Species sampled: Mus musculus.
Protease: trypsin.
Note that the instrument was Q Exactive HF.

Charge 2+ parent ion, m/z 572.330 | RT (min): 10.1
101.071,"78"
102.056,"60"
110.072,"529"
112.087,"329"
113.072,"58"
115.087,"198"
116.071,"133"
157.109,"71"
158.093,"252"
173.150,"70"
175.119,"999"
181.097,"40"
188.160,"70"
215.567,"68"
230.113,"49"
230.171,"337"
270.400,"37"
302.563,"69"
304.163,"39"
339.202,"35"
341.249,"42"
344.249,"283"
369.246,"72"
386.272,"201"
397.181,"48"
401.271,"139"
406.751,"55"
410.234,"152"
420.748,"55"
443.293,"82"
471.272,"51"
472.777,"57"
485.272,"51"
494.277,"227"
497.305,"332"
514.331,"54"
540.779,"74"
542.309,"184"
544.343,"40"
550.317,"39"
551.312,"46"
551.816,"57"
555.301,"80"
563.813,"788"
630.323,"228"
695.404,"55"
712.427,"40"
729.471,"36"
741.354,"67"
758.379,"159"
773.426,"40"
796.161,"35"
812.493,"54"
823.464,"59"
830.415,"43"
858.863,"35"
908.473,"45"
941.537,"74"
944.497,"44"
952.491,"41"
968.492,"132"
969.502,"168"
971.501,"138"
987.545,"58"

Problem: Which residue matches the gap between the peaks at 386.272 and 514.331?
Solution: A gap of 128.059 fits glutamine (Q), residue mass 128.059.

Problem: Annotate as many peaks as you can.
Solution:
y(1) +R: 175.119
y(2) +E: 304.163
y(5) +PTQ: 630.323
y(6) +Q: 758.379
b(1) +[+229.1629]-R: 386.272
b(2) +Q: 514.331
b(4) +PT: 712.427
b(5)++ +Q: 420.748
b(6)++ +E: 485.272
y(1)-H2O: 157.109
y(1)-NH3: 158.093
y(6)-NH3: 741.354
b(2)-NH3: 497.305
b(4)-NH3: 695.404
b(5)-NH3: 823.464
prec-NH3++: 563.813
internal TQ: 230.113
immonium Q: 101.071
immonium E: 102.056
immonium R-NH3: 112.087
tag ion: 230.171

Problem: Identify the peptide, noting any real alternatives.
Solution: [+229.1629]-RQPTQER
Probability correct: 95%

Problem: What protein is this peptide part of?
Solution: Microtubule associated monooxygenase, calponin and LIM domain containing 3 (Mical3, A0A1D5RME9), residues 181 to 187.